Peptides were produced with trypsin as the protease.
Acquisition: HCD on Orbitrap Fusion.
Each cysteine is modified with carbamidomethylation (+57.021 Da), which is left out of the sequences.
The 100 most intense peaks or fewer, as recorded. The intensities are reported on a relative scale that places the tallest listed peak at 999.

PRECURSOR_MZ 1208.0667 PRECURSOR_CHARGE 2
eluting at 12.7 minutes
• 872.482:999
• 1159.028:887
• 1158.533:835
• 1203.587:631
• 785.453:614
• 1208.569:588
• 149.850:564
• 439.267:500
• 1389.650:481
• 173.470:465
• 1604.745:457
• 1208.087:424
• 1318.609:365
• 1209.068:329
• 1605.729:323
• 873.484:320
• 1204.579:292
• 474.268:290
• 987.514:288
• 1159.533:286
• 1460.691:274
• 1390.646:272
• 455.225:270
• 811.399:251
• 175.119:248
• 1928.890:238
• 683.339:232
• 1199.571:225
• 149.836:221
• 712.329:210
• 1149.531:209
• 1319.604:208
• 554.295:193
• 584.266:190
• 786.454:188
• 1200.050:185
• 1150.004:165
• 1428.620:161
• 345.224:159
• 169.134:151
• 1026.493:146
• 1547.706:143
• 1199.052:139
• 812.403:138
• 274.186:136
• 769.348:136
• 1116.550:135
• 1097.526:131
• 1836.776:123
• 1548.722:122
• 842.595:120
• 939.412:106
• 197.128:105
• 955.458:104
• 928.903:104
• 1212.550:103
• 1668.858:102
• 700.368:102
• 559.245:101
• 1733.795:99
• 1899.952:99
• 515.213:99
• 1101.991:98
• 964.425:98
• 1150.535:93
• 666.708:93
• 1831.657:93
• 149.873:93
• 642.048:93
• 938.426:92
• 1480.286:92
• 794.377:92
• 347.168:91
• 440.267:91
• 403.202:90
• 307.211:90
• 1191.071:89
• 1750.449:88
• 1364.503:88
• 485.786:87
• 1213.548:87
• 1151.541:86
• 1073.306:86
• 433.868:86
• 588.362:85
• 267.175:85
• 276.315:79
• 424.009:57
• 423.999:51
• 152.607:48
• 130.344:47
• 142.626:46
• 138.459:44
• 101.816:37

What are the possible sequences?
VPK[GG]DEQGSAADSEDSPTIEAVR
How sure: very high

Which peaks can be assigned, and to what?
- 175.12: y1+
- 274.19: y2+
- 345.22: y3+
- 474.27: y4+
- 785.45: y7+
- 872.48: y8+
- 987.51: y9+
- 1116.55: y10+
- 1203.59: y11+
- 1318.61: y12+
- 1389.65: y13+
- 1460.69: y14+
- 1547.71: y15+
- 1604.75: y16+
- 1158.53: y21++
- 197.13: b2+
- 439.27: b3+
- 554.30: b4+
- 683.34: b5+
- 811.40: b6+
- 955.46: b8+
- 1026.49: b9+
- 1097.53: b10+
- 1212.55: b11+
- 1428.62: b13+
- 1149.53: y21-H2O++
- 1150.00: y21-NH3++
- 794.38: b6-NH3+
- 938.43: b8-NH3+
- 169.13: a2+
- 1199.05: precursor-H2O++
- 1199.57: precursor-NH3++
- 455.23: int PK[GG]D
- 584.27: int PK[GG]DE
- 712.33: int PK[GG]DEQ
- 769.35: int PK[GG]DEQG
- 440.27: b3+ 13C
- 786.45: y7+ 13C
- 812.40: b6+ 13C
- 873.48: y8+ 13C
- 1159.03: y21++ 13C
- 1159.53: y21++ 13C2
- 1213.55: b11+ 13C
- 1319.60: y12+ 13C
- 1390.65: y13+ 13C
- 1548.72: y15+ 13C

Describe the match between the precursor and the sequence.
Error in ppm: -0.4 (calculated m/z 1208.0671).

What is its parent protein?
Delta-aminolevulinic acid dehydratase (Alad, P10518), residues 85 to 106.

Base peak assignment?
The peak at m/z 872.482 belongs to y8+, i.e. the last 8 residues (SPTIEAVR), charge 1+.

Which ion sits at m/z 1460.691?
The identity of the m/z 1460.691 peak is y14+: the last 14 residues (AADSEDSPTIEAVR), charge 1+.